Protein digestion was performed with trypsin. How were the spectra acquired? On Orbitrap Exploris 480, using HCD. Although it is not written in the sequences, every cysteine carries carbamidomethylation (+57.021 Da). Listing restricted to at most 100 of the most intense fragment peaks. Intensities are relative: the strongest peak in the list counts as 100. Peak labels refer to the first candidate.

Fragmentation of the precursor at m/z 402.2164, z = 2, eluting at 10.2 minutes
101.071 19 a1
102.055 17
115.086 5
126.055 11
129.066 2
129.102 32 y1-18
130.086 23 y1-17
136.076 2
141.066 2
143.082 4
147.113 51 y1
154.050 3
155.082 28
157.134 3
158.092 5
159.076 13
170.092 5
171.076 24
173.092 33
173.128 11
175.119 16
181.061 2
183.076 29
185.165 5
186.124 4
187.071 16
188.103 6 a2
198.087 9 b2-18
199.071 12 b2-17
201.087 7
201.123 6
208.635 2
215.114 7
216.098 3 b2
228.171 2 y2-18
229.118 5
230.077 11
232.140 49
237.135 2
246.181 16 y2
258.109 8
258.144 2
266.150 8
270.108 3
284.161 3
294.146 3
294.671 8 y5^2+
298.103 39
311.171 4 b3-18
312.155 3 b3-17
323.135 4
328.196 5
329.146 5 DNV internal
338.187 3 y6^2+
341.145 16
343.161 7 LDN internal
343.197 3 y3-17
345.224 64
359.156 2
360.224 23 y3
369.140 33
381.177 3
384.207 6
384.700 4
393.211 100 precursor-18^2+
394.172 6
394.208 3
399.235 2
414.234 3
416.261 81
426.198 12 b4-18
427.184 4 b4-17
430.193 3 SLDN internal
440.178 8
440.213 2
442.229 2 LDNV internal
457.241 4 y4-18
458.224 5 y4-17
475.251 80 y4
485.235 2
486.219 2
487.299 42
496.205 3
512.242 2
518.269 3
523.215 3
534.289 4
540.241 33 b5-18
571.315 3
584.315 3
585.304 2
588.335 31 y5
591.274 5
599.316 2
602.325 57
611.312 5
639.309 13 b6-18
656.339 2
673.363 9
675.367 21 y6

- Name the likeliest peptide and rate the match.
  QSLDNVK, 99%
Likely interfering peptide: EADAALGR (2+), giving y1 175.119, b2 201.087, y2 232.140, y3 345.224, y4 416.261, y5 487.299, y6 602.325, y7 673.363